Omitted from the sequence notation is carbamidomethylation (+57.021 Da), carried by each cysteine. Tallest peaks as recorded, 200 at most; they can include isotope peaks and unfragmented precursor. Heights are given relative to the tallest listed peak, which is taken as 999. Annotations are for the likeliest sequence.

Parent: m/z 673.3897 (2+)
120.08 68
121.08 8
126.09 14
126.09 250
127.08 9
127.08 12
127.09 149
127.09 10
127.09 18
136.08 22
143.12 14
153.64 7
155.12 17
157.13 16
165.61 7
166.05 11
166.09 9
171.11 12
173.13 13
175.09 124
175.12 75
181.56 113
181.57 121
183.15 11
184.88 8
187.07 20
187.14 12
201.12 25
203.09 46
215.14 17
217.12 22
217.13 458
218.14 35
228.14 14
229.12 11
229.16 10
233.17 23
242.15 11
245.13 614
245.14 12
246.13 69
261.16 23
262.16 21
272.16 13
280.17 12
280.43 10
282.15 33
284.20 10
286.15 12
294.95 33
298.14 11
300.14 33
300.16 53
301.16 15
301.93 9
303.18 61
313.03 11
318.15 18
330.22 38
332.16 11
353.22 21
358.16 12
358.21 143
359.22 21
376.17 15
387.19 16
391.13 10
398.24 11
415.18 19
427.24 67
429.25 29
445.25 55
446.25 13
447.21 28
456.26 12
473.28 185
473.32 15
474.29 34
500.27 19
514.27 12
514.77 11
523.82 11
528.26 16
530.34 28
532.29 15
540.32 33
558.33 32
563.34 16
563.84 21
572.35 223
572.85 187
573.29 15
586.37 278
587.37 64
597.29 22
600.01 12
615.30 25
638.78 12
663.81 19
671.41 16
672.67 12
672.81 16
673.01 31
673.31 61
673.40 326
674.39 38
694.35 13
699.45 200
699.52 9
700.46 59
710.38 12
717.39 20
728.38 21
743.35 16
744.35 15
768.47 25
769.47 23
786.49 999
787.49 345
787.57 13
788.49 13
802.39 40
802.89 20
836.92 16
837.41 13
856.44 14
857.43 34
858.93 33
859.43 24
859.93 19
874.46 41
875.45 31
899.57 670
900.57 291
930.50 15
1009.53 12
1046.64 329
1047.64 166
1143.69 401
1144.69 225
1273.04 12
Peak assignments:
ion	m/z
y1	175.12
y2	303.18
y3	473.28
y4	586.37
y5	699.45
y6	786.49
y7	899.57
y8	1046.64
y8 2+	523.82
y9	1143.69
y9 2+	572.35
b2	203.09
b3	300.14
b4	447.21
y2-NH3	286.15
y3-NH3	456.26
y6-H2O	768.47
y6-NH3	769.47
y9-H2O 2+	563.34
y9-NH3 2+	563.84
a2	175.09
IS-CO internal	173.13
IS internal	201.12
PF-CO internal	217.13
FI-CO internal	233.17
PF internal	245.13
FI internal	261.16
LK[+42.0106] internal	284.20
PFI internal	358.21
MPF internal	376.17
PFIS internal	445.25
PFISL internal	558.33
PFISLL internal	671.41
immonium F	120.08
immonium K(ac)-NH3	126.09
immonium K(ac)	143.12
immonium F iso1	121.08
PF-CO internal iso1	218.14
PF internal iso1	246.13
PFI internal iso1	359.22
PFIS internal iso1	446.25
y3 iso1	474.29
y9 2+ iso1	572.85
y4 iso1	587.37
y5 iso1	700.46
y6 iso1	787.49
y6 iso2	788.49
y7 iso1	900.57
y8 iso1	1047.64
y9 iso1	1144.69
Possible peptides:
  AMPFISLLK[+42.0106]QR (prob. 0.99)
Modified residues: acetylation on K9
Formula: C62H104N16O15S
Calculated monoisotopic mass: 1344.7588 Da
Bond coverage: 9 of 10
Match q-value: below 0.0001
From protein: Leucine--tRNA ligase, cytoplasmic (CDC60, P26637)
Order taken from the database: A1-M2

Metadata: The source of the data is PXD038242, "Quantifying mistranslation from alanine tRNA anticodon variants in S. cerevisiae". Taxonomy: Saccharomyces cerevisiae. Sample conditions: material: cells; medium: medium lacking leucine and uracil. Proteins were subjected to digestion with trypsin. Instrument: Orbitrap Eclipse, HCD.